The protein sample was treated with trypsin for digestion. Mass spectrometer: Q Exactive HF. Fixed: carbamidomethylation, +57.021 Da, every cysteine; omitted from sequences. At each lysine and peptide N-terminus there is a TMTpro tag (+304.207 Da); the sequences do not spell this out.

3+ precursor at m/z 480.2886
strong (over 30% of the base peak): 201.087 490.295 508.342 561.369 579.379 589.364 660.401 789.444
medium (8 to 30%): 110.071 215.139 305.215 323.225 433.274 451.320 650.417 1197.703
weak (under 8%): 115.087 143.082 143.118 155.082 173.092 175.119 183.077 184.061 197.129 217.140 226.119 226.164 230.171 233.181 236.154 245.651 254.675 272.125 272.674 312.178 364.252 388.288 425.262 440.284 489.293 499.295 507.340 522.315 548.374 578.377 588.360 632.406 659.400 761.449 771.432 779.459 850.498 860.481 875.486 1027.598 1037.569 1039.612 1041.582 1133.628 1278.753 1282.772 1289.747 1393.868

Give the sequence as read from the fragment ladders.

The precursor sits at m/z 480.2886 with charge 3+, so the neutral mass is 1437.844 Da.

y ladder from the C-terminus, baseline water + proton = 19.018:
y1 451.320: +432.302 = K(+304.21)
y2 508.342: +57.022 = G
y3 579.379: +71.037 = A
y4 650.417: +71.038 = A
y5 779.459: +129.042 = E
y6 850.498: +71.039 = A
Delta (MH+ - last y): 588.35 = possibly F + H, or Q + R, after taking off the terminal +304.21 (order not shown)

b ladder (N-terminus first), start = proton (1.007):
b1 433.274: +432.267 = Q with the terminal +304.21
b2 490.295: +57.021 = G
b3 589.364: +99.069 = V
b4 660.401: +71.037 = A
b5 789.444: +129.043 = E
b6 860.481: +71.037 = A
From the final b ion to the full peptide (MH+, water subtracted): 560.36 = possibly K(+304.21) + Q (order not shown)

The match is the peptide QGVAEAAGK. Its calculated mass is 1437.844 Da.

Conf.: 0.99
Explained peaks: y1 451.320; y1^2 226.164; y2 508.342; y2^2 254.675; y3 579.379; y4 650.417; y5 779.459; y6 850.498; b1 433.274; b2 490.295; b3 589.364; b4 660.401; b5 789.444; b6 860.481; y4-H2O 632.406; y5-H2O 761.449; b5-H2O 771.432; a3 561.369; int AA-CO 115.087; int AA 143.082; int AE-CO 173.092; int AE-H2O 183.077; int AE 201.087; int AEA 272.125; tag ion 305.215